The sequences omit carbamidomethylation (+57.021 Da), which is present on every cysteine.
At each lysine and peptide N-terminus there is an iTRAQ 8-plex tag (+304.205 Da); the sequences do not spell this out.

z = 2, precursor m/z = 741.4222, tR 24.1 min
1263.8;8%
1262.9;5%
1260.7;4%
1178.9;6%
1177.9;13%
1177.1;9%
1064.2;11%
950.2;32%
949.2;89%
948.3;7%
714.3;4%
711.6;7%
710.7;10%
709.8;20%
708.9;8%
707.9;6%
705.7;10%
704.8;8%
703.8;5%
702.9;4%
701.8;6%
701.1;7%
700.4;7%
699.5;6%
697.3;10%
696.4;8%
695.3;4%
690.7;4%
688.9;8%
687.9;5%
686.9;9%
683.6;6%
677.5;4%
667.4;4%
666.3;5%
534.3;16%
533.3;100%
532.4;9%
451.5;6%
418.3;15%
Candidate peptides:
1. LDPDASQK [fairly confident, 85%]
2. another sequence or form [doubtful, 15%]
PTMs: only the fixed ones
Elemental formula: C50[13C]14H108N16[15N]2O21
Theoretical neutral mass: 1480.8347 Da
Precursor mass error: -3.3 ppm
Intensity explained: 53%
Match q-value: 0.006
Measured neutral mass: 1480.830 Da
Residues the ladder does not order: P3-A5, S6-K8
Peaks accounted for:
1263.8;8% [n/a]
1262.9;5% [n/a]
1260.7;4% [n/a]
1178.9;6% [n/a]
1177.9;13% [n/a]
1177.1;9% [n/a]
1064.2;11% [y7]
950.2;32% [y6 M+1]
949.2;89% [y6]
948.3;7% [n/a]
714.3;4% [n/a]
711.6;7% [n/a]
710.7;10% [n/a]
709.8;20% [n/a]
708.9;8% [n/a]
707.9;6% [n/a]
705.7;10% [n/a]
704.8;8% [n/a]
703.8;5% [n/a]
702.9;4% [n/a]
701.8;6% [n/a]
701.1;7% [n/a]
700.4;7% [n/a]
699.5;6% [n/a]
697.3;10% [n/a]
696.4;8% [n/a]
695.3;4% [n/a]
690.7;4% [n/a]
688.9;8% [n/a]
687.9;5% [n/a]
686.9;9% [n/a]
683.6;6% [n/a]
677.5;4% [n/a]
667.4;4% [n/a]
666.3;5% [y3]
534.3;16% [b2 M+1]
533.3;100% [b2]
532.4;9% [n/a]
451.5;6% [n/a]
418.3;15% [b1]

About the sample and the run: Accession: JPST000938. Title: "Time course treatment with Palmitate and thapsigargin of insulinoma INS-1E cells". Species: Rattus rattus. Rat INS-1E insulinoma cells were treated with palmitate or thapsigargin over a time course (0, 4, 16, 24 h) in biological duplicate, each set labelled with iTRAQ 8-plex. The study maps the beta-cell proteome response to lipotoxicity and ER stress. The sample: material: INS-1E insulinoma cells; strain: INS-1E. Digestion protease: trypsin. How were the spectra acquired? On LTQ Orbitrap Velos, using CID. The fragment scans are low resolution (about ±0.5 m/z).